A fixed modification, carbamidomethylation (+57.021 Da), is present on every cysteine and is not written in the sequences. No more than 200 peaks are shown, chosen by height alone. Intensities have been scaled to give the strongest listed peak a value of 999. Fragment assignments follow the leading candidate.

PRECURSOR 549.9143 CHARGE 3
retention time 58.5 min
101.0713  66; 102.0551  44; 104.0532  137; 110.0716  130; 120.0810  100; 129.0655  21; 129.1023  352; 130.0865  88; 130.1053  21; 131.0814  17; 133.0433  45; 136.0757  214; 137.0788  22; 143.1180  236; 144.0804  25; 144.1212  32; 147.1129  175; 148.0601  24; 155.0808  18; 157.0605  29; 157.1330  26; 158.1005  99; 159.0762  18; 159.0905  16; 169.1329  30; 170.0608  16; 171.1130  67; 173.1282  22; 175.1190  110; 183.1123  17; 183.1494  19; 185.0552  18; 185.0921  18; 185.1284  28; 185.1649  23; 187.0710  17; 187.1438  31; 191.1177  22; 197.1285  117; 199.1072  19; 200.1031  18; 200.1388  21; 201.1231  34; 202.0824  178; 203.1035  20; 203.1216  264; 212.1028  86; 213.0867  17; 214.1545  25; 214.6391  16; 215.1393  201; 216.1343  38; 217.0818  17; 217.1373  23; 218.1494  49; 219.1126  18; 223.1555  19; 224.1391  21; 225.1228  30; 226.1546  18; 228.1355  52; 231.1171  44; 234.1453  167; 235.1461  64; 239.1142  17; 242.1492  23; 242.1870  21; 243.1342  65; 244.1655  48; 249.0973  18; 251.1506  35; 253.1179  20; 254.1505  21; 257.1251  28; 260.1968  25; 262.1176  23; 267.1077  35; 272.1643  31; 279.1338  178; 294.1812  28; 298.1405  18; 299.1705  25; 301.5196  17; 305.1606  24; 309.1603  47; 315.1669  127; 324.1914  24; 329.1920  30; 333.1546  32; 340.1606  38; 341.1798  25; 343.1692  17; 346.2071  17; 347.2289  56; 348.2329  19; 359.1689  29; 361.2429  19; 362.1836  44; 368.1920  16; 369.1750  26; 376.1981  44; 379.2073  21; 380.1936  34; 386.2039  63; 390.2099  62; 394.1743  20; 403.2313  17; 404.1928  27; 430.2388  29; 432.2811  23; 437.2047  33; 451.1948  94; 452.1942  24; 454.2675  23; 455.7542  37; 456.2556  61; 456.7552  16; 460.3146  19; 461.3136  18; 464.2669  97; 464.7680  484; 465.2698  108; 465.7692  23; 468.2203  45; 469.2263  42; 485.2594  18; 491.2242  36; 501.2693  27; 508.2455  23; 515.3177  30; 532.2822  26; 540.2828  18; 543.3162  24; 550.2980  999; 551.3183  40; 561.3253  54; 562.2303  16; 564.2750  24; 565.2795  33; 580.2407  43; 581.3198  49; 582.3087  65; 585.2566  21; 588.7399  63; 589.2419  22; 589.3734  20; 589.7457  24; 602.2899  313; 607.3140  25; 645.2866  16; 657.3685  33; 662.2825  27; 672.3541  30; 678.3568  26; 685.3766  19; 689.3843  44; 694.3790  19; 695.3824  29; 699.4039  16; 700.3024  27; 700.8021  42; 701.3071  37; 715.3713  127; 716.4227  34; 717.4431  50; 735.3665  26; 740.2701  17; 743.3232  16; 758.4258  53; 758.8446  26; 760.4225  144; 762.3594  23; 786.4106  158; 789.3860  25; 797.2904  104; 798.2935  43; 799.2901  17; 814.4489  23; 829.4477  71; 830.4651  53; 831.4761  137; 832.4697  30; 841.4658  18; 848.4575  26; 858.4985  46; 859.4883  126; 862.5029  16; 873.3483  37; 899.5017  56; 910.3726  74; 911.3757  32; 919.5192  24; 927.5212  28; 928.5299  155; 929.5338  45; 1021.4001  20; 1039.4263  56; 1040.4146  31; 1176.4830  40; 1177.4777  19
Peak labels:
| m/z | ion |
|---|---|
| 101.0713 | imm Q |
| 102.0551 | imm E |
| 104.0532 | imm M |
| 110.0716 | imm H |
| 129.1023 | y1-H2O |
| 130.0865 | y1-NH3 |
| 130.1053 | y1-H2O isotope |
| 133.0433 | imm C(cam) |
| 147.1129 | y1 |
| 203.1216 | a2 |
| 216.1343 | y2-H2O |
| 231.1171 | b2 |
| 234.1453 | y2 |
| 235.1461 | y2 isotope |
| 305.1606 | b5^2 |
| 359.1689 | b3 |
| 362.1836 | internal LHE-H2O |
| 379.2073 | internal QLH |
| 380.1936 | internal LHE |
| 394.1743 | y3 |
| 451.1948 | y4 |
| 452.1942 | y4 isotope |
| 562.2303 | y5-H2O |
| 580.2407 | y5 |
| 588.7399 | y10^2 |
| 589.2419 | y10^2 isotope |
| 589.7457 | y10^2 2nd isotope |
| 645.2866 | y11^2 |
| 700.3024 | y12-H2O^2 |
| 700.8021 | y12-NH3^2 |
| 701.3071 | y12-NH3^2 isotope |
| 740.2701 | y6 |
| 758.8446 | y13^2 |
| 797.2904 | y7 |
| 798.2935 | y7 isotope |
| 799.2901 | y7 2nd isotope |
| 910.3726 | y8 |
| 911.3757 | y8 isotope |
| 1021.4001 | y9-H2O |
| 1039.4263 | y9 |
| 1176.4830 | y10 |
| 1177.4777 | y10 isotope |
Potential peptides: {"MVQLHELGCEGCSK": 0.99}
Monoisotopic mass: 1646.7215 Da
Bonds covered: 13 of 13
Measured neutral mass: 1646.721 Da

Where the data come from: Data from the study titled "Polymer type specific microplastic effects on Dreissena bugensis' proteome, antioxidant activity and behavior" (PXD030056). Sampled organism(s): Dreissena rostriformis bugensis. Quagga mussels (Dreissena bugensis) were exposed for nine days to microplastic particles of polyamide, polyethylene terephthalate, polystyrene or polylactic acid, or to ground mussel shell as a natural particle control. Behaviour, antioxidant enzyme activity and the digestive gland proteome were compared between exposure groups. Sample conditions: material: digestive gland. The peptides result from digestion with trypsin. The measurements were made on Q Exactive HF-X.